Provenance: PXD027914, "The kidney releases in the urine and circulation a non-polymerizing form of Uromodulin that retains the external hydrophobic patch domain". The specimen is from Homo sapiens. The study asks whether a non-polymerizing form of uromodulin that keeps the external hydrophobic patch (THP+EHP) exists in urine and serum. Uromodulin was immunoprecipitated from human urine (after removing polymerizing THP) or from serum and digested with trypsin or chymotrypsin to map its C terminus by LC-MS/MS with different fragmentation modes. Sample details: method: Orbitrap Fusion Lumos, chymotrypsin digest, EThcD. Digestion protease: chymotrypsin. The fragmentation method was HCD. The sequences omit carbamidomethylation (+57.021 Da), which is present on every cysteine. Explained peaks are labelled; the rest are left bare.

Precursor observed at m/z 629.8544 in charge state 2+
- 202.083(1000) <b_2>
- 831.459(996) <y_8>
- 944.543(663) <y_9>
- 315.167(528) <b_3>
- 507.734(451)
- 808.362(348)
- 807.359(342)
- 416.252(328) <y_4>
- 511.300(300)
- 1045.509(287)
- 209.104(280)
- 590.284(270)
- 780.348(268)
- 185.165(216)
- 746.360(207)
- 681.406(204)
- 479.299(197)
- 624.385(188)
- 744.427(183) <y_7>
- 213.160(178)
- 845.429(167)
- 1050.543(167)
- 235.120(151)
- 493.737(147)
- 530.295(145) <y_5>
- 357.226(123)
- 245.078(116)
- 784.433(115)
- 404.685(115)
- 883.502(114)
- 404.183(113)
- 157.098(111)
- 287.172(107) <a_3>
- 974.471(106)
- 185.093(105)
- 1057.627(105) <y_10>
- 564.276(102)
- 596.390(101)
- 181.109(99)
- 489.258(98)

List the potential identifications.
1. SNIISTLNPTAK | 99%

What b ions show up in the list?
b2 and b3.

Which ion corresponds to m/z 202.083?
m/z 202.083: b_2, the first 2 residues (SN), charge 1+.

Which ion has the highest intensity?
The ion b_2 gives the peak at m/z 202.083; it corresponds to the first 2 residues (SN), charge 1+.

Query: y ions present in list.
y4, y5, y7, y8, y9 and y10.